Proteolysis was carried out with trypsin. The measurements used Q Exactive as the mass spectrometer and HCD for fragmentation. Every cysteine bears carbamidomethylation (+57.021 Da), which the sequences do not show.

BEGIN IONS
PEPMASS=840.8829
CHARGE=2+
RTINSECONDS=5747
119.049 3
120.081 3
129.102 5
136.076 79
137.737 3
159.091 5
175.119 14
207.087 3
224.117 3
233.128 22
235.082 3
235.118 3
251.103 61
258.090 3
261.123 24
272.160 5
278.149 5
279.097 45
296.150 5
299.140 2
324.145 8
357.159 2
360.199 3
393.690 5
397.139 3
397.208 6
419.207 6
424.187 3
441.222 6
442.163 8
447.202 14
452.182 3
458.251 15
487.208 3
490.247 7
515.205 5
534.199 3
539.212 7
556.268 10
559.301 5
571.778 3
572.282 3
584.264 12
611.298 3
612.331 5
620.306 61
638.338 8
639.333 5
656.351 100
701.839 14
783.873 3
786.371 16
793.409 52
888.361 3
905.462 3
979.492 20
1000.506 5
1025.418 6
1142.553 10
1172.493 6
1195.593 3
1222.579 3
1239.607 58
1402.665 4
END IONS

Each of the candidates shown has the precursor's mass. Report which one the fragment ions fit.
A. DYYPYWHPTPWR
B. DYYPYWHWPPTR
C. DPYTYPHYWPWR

DYYPYWHPTPWR, choice A.

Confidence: near certain
Ion assignments: 136.076 = immonium Y, 159.091 = immonium W, 175.119 = y1, 233.128 = internal YP-CO, 235.118 = internal HP, 251.103 = a2, 261.123 = internal YP, 279.097 = b2, 296.150 = internal WH-CO, 324.145 = internal WH, 397.208 = y6++, 424.187 = internal YYP, 441.222 = y3-NH3, 442.163 = b3, 447.202 = internal PYW, 458.251 = y3, 487.208 = internal YWH, 490.247 = y7++, 539.212 = b4, 559.301 = y4, 571.778 = y8++, 572.282 = y8++ isotope, 584.264 = internal PYWH, 611.298 = y9-H2O++, 620.306 = y9++, 638.338 = y5-H2O, 639.333 = y5-NH3, 656.351 = y5, 701.839 = y10++, 793.409 = y6, 888.361 = b6, 979.492 = y7, 1025.418 = b7, 1142.553 = y8, 1222.579 = y9-NH3, 1239.607 = y9, 1402.665 = y10